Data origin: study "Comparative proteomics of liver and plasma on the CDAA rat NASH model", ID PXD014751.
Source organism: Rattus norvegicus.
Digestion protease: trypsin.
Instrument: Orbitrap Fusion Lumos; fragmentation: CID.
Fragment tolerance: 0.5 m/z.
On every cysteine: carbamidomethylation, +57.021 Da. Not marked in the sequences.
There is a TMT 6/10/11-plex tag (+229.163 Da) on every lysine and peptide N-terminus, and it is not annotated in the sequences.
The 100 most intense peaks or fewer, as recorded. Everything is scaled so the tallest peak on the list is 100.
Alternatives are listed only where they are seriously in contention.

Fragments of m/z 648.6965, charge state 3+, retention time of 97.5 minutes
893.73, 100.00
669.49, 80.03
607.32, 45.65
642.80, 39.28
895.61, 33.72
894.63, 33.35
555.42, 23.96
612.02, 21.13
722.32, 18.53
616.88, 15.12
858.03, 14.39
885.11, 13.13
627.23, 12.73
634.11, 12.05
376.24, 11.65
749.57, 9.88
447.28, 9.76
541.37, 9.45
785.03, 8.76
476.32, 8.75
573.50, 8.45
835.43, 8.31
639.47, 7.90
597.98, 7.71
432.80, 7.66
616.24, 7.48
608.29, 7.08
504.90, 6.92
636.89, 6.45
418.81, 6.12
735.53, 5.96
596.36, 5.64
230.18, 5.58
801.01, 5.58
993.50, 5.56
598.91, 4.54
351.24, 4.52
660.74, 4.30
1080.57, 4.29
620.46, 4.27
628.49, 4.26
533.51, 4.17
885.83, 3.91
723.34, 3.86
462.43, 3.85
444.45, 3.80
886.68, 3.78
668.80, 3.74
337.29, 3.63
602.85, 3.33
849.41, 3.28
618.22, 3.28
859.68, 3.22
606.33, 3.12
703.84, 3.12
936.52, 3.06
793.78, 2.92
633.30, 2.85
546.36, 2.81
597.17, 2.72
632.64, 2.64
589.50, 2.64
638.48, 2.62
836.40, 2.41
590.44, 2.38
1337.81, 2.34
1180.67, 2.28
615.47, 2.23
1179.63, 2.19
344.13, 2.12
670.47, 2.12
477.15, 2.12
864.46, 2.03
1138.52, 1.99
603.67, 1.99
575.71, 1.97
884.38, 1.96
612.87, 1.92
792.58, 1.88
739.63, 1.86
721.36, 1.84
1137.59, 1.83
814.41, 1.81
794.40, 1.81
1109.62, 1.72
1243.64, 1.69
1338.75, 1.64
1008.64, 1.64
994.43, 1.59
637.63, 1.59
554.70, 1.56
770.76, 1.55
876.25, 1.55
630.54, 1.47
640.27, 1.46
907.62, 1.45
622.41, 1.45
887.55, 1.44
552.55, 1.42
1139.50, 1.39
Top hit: NKYSGTLDCAK [99%]
PTMs: only the fixed ones | Calculated monoisotopic mass: 1943.0755 Da | Precursor mass error: -4.0 ppm | Bond coverage: 10 of 10 | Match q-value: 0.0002 | Protein match: Mitochondrial carnitine/acylcarnitine carrier protein (Slc25a20, P97521) | Order not shown by the fragments: none
Peak identities:
344.13: b1
351.24: b2^2
376.24: y1
432.80: b3^2
447.28: y2
476.32: b4^2
504.90: b5^2
555.42: b6^2
607.32: y3
608.29: y3+i
612.02: b7^2
642.80: precursor-18^3
669.49: b8^2
722.32: y4
723.34: y4+i
749.57: b9^2
785.03: b10^2
801.01: y10^2
835.43: y5
836.40: y5+i
864.46: b3
936.52: y6
993.50: y7
994.43: y7+i
1080.57: y8
1109.62: b6
1243.64: y9
1337.81: b8
1338.75: b8+i